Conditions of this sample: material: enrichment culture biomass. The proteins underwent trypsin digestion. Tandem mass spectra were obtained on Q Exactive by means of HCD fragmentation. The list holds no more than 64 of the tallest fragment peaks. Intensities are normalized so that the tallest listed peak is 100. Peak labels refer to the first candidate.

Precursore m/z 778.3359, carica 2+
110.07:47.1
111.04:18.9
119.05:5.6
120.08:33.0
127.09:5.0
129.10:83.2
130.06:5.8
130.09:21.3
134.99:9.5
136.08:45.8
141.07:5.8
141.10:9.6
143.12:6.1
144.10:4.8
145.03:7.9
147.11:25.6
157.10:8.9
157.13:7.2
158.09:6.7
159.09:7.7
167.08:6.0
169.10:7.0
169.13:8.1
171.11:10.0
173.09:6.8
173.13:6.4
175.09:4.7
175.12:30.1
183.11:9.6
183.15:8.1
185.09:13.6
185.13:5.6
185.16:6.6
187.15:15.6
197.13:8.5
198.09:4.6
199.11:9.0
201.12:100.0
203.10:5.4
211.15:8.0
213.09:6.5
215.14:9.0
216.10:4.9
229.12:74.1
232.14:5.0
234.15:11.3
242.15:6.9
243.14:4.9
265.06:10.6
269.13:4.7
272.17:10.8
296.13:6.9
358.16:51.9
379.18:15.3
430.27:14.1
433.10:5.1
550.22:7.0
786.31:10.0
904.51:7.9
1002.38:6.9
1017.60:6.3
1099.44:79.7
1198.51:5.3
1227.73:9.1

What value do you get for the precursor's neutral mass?
Neutral mass: 1554.657 Da; formula: (m/z − 1.00728) × 2.

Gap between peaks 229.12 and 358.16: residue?
They sit 129.04 apart, and that matches glutamate (E) (residue mass 129.04).

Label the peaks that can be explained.
immonium Y at 136.08; int. PS-CO at 157.10; y1-NH3 at 158.09; int. PS-H2O at 167.08; int. VP-CO at 169.13; y1 at 175.12; int. PS at 185.09; int. VP at 197.13; a2 at 201.12; int. IE-CO at 215.14; b2 at 229.12; int. IE at 243.14; b3 at 358.16; y3 at 379.18; y9²⁺ at 550.22; y6 at 786.31; y8 at 1002.38; y9 at 1099.44; y10 at 1198.51

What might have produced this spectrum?
DIEVPSEYEDTCR
Match confidence: 99%

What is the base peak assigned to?
m/z 201.12 is identified as a2, representing the first 2 residues (DI), charge 1+, minus CO.